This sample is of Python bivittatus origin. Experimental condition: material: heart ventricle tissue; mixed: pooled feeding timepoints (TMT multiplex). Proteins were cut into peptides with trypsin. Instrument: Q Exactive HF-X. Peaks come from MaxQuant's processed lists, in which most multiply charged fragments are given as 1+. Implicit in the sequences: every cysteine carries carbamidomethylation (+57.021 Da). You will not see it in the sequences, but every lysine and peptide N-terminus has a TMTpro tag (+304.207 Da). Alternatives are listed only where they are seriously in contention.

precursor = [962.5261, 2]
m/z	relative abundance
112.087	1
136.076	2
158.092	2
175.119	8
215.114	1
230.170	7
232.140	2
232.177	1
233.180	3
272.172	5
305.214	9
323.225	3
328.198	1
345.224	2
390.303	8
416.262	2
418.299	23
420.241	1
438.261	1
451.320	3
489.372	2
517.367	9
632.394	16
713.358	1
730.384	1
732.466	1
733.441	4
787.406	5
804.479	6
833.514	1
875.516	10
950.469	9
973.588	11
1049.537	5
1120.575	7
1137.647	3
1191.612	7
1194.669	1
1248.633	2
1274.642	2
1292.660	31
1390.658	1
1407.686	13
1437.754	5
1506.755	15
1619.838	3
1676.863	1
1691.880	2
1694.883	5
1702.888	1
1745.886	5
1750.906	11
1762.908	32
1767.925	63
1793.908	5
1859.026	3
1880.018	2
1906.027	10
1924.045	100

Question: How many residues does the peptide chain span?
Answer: 16 residues long.

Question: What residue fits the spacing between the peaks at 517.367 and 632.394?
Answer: Gap 115.027: aspartate (D), residue mass 115.027.

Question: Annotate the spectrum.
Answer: 175.119 y1 +R | 232.140 y2 +G | 345.224 y3 +L | 416.262 y4 +A | 730.384 y7 +NEA | 787.406 y8 +G | 950.469 y9 +Y | 1049.537 y10 +V | 1120.575 y11 +A | 1191.612 y12 +A | 1292.660 y13 +T | 1407.686 y14 +D | 1506.755 y15 +V | 418.299 b1 +L | 517.367 b2 +V | 632.394 b3 +D | 733.441 b4 +T | 804.479 b5 +A | 875.516 b6 +A | 1137.647 b8 +VY | 1194.669 b9 +G | 1437.754 b11 +NE | 158.092 y1-NH3 | 215.114 y2-NH3 | 328.198 y3-NH3 | 713.358 y7-NH3 | 1274.642 y13-H2O | 1390.658 y14-NH3 | 390.303 a1 | 489.372 a2 | 1924.045 precursor | 112.087 imm(R-NH3) | 136.076 imm(Y) | 305.214 cleaved tag

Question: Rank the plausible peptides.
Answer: LVDTAAVYGNEAALGR
ID confidence: 99%